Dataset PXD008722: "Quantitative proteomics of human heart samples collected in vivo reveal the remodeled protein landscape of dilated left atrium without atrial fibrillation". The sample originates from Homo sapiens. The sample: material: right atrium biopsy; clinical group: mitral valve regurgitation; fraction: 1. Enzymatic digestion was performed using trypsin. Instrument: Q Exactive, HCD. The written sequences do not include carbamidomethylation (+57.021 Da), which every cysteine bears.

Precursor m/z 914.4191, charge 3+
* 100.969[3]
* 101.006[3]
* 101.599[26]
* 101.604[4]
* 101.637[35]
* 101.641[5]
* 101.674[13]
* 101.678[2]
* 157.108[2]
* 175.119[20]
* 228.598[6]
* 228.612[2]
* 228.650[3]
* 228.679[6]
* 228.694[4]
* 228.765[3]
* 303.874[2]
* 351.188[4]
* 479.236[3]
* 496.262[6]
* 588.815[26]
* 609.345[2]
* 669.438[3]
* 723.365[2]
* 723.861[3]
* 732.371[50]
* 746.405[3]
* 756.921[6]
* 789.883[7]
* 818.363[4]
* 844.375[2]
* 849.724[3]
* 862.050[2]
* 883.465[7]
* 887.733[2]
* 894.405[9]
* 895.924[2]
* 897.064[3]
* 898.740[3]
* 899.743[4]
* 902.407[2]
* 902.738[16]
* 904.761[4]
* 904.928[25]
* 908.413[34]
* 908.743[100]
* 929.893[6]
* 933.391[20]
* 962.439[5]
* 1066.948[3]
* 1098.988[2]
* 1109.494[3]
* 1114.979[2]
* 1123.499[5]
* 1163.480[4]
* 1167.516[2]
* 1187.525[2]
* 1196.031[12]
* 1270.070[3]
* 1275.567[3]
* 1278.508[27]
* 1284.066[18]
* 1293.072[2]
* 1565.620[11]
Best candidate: GHRGHGSEDTEDSAEHRHHLPSHR
Probability: 0.99
Other possibilities: n/a
Molecular formula: C110H165N45O39 | Theoretical neutral mass: 2740.2311 Da | Precursor mass error: +1.6 ppm | Explained intensity: 69% | Protein match: Sarcoplasmic reticulum histidine-rich calcium-binding protein (HRC, P23327) | Protein's organism: Homo sapiens | Order not shown by the fragments: G1-H2, G6-E8, T10-E11, S13-E15, H16-R17, P21-H23
Fragment ions:
908.743 precursor-NH3 3+
732.371 y(12) 2+
908.413 precursor-H2O 3+
1278.508 b(12)
588.815 y(9) 2+
904.928 y(15) 2+
933.391 b(9)
175.119 y(1)
1284.066 b(23) 2+
1196.031 y(21) 2+
1565.620 b(15)
789.883 y(13) 2+
883.465 y(7)
496.262 y(4)
929.893 b(17) 2+
1123.499 b(20) 2+
962.439 y(16) 2+
1163.480 b(11)
351.188 b(3)
818.363 b(8)
1066.948 b(19) 2+
746.405 y(6)
849.724 y(22) 3+
479.236 y(4)-NH3
723.861 y(12)-NH3 2+
1098.988 y(19) 2+
157.108 y(1)-H2O
1187.525 y(21)-NH3 2+
609.345 y(5)
723.365 y(12)-H2O 2+
895.924 y(15)-H2O 2+
1114.979 b(20)-NH3 2+
1167.516 y(20) 2+